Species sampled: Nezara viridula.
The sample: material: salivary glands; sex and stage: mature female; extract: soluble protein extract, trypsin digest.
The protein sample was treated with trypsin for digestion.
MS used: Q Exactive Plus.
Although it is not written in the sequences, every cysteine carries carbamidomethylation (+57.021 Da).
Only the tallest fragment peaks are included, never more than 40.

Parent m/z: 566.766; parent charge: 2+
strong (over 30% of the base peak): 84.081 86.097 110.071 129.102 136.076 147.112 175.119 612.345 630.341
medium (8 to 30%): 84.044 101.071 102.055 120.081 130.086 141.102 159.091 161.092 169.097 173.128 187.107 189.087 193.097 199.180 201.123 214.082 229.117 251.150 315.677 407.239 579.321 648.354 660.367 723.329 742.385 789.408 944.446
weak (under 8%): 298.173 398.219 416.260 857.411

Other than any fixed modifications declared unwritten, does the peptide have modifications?
Nope.

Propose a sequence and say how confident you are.
* TSSDYYGALR (confidence 99%)

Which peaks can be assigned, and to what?
| m/z | ion |
|---|---|
| 86.097 | immonium L/I |
| 136.076 | immonium Y |
| 161.092 | a2 |
| 175.119 | y1 |
| 189.087 | b2 |
| 416.260 | y4 |
| 579.321 | y5 |
| 742.385 | y6 |
| 857.411 | y7 |
| 944.446 | y8 |

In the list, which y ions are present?
y1, y4, y5, y6, y7 and y8.

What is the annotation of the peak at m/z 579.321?
m/z: 579.321 | Ion: y5 | Description: the last 5 residues (YGALR), charge 1+

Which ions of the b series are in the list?
b2.

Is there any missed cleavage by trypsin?
No.